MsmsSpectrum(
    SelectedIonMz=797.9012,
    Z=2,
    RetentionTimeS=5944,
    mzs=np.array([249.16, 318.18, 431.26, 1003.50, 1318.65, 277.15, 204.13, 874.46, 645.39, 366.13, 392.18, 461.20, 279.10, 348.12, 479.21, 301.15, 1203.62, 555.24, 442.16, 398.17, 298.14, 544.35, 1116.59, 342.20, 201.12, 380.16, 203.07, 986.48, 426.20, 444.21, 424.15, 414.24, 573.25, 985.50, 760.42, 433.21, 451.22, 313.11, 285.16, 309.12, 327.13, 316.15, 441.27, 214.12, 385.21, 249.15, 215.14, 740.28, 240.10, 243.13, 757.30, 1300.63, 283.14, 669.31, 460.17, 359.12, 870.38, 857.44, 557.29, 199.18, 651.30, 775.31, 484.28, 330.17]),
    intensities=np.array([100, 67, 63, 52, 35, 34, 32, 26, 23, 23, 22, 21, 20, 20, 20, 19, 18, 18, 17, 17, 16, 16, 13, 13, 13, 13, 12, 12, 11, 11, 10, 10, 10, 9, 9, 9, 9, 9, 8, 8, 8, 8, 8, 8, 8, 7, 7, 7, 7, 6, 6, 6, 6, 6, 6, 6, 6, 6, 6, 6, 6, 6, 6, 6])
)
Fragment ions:
- 201.12: int. SI
- 203.07: int. DS
- 204.13: y2
- 215.14: int. TI
- 243.13: int. IE
- 249.16: a2
- 277.15: b2
- 279.10: int. YD
- 285.16: int. ING
- 298.14: int. DSI-H2O
- 301.15: y3-NH3
- 316.15: int. DSI
- 318.18: y3
- 330.17: int. SIE
- 348.12: int. YDS-H2O
- 359.12: int. END
- 366.13: int. YDS
- 392.18: b3
- 414.24: y4-NH3
- 431.26: y4
- 444.21: int. SIEN
- 451.22: a4
- 460.17: int. ENDT
- 461.20: b4-H2O
- 479.21: b4
- 544.35: y5
- 645.39: y6
- 760.42: y7
- 857.44: y8-NH3
- 874.46: y8
- 985.50: y9-H2O
- 986.48: y9-NH3
- 1003.50: y9
- 1116.59: y10
- 1203.62: y11
- 1300.63: y12-H2O
- 1318.65: y12
Peptide: IYDSIENDTIINGK (99%)
Molecular formula: C69H111N17O26; Theoretical neutral mass: 1593.7886 Da; Mass error: -0.5 ppm; Cleavages seen: 11 of 13; Taxon: Chlorobaculum tepidum; Precursor neutral mass: 1593.788 Da; Order not shown by the fragments: I1-Y2, G13-K14

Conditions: The material is from Chlorobaculum tepidum TLS. Sample conditions: material: whole cell lysate; time: 40 hours post incubation. The digesting enzyme was trypsin. Fragmentation was carried out by HCD.